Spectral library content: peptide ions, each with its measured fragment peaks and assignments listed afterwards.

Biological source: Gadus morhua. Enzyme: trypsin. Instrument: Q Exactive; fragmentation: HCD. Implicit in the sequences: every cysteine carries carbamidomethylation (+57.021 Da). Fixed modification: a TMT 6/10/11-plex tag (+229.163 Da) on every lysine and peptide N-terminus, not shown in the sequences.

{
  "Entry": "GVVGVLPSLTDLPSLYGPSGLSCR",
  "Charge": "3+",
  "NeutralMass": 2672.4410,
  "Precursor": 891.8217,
  "moz": [110.072,120.081,125.245,136.076,157.097,167.081,175.119,185.092,198.123,230.170,248.181,280.165,298.176,376.275,381.213,386.260,485.328,496.240,514.251,542.350,592.287,613.424,627.334,635.335,641.418,721.422,726.507,748.418,754.503,776.372,802.457,833.394,920.577,938.587,996.457,1109.540,1196.573,1267.745,1293.625,1380.831],
  "height": [8,6,6,6,6,17,8,13,5,15,12,18,10,7,8,7,8,12,21,19,5,13,5,10,65,4,6,5,100,17,5,39,5,8,30,6,7,15,50,5],
  "ion": ["","","","imm(Y)","int VG","int PS-H2O","y1","int PS","","whole tag","","int LPS-H2O","int LPS","","","b2","b3","","int PSLTD","b4","y5","a5","int PSLTDL","","b5","","a6","","b6","y7","","y8","b8-H2O","b8","y9","y10","y11","b11","y12","b12"]
}
Chance of being right: 99%

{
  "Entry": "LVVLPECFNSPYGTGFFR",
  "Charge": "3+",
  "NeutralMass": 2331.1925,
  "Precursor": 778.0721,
  "moz": [110.072,120.081,133.043,136.076,175.119,199.108,202.082,227.102,230.170,233.128,244.129,248.181,280.111,296.124,305.160,322.187,343.254,376.275,387.133,442.322,513.396,526.277,541.391,563.302,563.804,587.323,626.480,627.324,654.475,684.346,847.409,880.570,944.462,949.592,959.517,1031.494,1040.601,1128.512,1145.537,1292.605],
  "height": [7,42,13,7,14,8,6,14,18,9,5,10,7,15,6,5,21,6,10,41,6,8,83,5,7,9,6,5,100,24,18,19,48,6,5,16,6,7,13,5],
  "ion": ["","imm(F)","imm(C(cam))","imm(Y)","y1","int PE-CO","int NS","int PE","whole tag","","","","","","y2-NH3","y2","b1","","int PEC","b2","a3","y4","b3","","","","a4","y5","b4","y6","y7","b6","y8","","","y9","b7","y10-NH3","y10","y11"]
}
Chance of being right: 99%

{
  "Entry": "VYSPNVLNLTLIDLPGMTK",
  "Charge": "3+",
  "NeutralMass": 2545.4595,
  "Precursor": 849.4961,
  "moz": [125.279,212.103,215.139,228.135,230.171,248.181,311.172,376.276,381.723,395.719,407.229,423.223,424.256,445.253,477.324,492.303,501.796,536.787,560.307,562.785,571.298,579.335,608.365,615.359,659.376,665.386,762.440,774.403,790.431,845.440,861.505,875.523,889.500,959.483,990.551,1002.584,1072.565,1103.634,1116.627,1141.588],
  "height": [7,6,6,17,20,6,16,20,6,9,5,5,6,30,17,7,10,9,8,6,7,22,7,12,12,14,100,17,53,12,10,13,48,21,12,23,6,8,12,12],
  "ion": ["","int PN","int LT","int LN","whole tag","","int PNV","y1","y5++","","","","int PNVL","","y2","b2","","","","","","b3","y3","","","y4","y5","","b5","","a6","y6","b6","","y7","b7","","y8","b8",""]
}
Chance of being right: 99%